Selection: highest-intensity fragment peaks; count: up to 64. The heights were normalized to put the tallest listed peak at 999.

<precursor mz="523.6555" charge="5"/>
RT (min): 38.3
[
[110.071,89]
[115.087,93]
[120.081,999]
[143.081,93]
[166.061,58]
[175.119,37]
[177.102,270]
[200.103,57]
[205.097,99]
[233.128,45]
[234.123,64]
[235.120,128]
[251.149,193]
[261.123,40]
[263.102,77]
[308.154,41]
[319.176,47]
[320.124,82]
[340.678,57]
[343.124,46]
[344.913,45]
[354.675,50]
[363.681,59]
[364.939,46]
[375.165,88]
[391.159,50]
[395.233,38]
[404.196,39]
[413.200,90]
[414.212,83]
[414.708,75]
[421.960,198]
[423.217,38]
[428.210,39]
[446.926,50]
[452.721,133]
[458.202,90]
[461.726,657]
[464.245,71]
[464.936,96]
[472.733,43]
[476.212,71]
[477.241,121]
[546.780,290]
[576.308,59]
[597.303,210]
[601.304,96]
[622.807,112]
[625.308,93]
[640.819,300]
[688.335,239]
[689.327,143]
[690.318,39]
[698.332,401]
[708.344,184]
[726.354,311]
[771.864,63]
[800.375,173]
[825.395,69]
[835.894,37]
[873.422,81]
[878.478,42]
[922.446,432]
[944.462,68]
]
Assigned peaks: y1 +R = 175.119, y4 +STT = 464.245, y5 +H = 601.304, y6 +S = 688.335, y7 +H = 825.395, y7^2+ = 413.200, y8 +P = 922.446, y8^2+ = 461.726, y8^3+ = 308.154, y10^2+ +GL = 546.780, y11^2+ +T = 597.303, y12^2+ +S = 640.819, y13^2+ +N(deam) = 698.332, y14^2+ +F = 771.864, y15^2+ +G = 800.375, y16^2+ +A = 835.894, b2 +LH = 251.149, b5 +PYN = 625.308, b6 +T = 726.354, b6^2+ = 363.681, b7 +F = 873.422, b8 +A = 944.462, b8^2+ = 472.733, y7-18^2+ = 404.196, y8-18^2+ = 452.721, y13-18^2+ = 689.327, b6-18 = 708.344, b6-18^2+ = 354.675, b7-18^2+ = 428.210, int. AA-28 = 115.087, int. AA = 143.081, int. GF-28 = 177.102, int. AAG = 200.103, int. GF = 205.097, int. PY-28 = 233.128, int. HP = 235.120, int. PY = 261.123, int. FN(deam) = 263.102, int. GFN(deam) = 320.124, int. PYN = 375.165, int. AGFN(deam) = 391.159, int. PYNT = 476.212, immonium H = 110.071, immonium F = 120.081
Proposed sequence: LHPYNTFAAGFN(deam)STGLPHSHSTTR - 0.99
Mass error: +1.9 ppm
Matched intensity: 83%
Cleavages seen: 17 of 23
Source protein: Neuroligin-3 (NLGN3, Q9NZ94)
Observed mass: 2613.241 Da
Order not shown by the fragments: L1-H2, P3-N5, G15-L16, S21-T23

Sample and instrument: Material from Homo sapiens was analysed. Precursors were fragmented using HCD.